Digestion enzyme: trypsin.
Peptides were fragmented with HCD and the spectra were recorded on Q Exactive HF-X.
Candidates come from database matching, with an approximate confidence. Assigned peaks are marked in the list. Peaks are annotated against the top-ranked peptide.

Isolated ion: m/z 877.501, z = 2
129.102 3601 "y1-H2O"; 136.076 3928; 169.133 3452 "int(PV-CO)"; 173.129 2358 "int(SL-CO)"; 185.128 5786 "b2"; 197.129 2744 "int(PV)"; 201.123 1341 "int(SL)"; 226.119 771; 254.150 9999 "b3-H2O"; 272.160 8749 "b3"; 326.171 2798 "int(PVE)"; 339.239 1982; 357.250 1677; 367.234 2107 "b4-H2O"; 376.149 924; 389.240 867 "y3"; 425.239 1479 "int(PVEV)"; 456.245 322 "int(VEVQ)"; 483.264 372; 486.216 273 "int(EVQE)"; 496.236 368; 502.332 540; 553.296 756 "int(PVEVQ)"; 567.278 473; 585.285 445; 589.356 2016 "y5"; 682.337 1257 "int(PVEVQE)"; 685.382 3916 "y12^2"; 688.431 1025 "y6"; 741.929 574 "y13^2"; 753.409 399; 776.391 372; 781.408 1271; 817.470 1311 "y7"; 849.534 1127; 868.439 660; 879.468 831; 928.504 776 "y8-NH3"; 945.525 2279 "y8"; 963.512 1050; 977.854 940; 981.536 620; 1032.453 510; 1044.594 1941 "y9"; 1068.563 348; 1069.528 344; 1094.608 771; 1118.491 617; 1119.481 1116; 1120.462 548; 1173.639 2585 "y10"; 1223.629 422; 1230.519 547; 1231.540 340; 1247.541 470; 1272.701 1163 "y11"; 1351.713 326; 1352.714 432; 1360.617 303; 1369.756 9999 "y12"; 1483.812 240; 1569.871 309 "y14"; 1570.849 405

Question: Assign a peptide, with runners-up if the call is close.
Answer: IASLPVEVQEVSLLEK [secure]

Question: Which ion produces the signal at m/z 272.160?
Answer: The m/z 272.160 peak is b3, meaning the first 3 residues (IAS), charge 1+.

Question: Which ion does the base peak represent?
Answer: It is b3-H2O at m/z 254.150: the first 3 residues (IAS), charge 1+ after loss of water.

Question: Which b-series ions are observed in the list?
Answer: b2 and b3.